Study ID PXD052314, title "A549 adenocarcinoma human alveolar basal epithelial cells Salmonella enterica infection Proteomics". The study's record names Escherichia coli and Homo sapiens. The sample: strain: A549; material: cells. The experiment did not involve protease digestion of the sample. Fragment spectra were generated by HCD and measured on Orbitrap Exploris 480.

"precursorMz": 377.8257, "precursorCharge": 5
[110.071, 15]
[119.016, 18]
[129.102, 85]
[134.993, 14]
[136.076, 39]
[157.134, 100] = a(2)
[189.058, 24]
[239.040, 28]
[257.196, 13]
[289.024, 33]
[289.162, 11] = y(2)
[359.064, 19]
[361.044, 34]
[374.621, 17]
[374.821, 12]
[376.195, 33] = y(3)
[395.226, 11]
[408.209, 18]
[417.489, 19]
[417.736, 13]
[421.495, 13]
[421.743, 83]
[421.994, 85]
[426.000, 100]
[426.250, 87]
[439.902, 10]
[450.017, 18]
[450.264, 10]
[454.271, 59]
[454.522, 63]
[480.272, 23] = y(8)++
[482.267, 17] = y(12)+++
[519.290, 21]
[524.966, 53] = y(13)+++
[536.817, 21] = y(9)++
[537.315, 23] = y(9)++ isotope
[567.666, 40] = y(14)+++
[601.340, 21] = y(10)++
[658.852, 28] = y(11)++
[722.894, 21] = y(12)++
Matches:
1. AIKKKDELERVAKSNR, 99%
Formula: C80H145N27O25
Calculated monoisotopic mass: 1884.0905 Da
Mass error: +0.9 ppm
Share of listed intensity explained: 29%
Bond coverage: 9 of 15
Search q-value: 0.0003
Protein match: Small ribosomal subunit protein uS7 (RPS5, P46782)
Position in protein: 189-204
Measured neutral mass: 1884.092 Da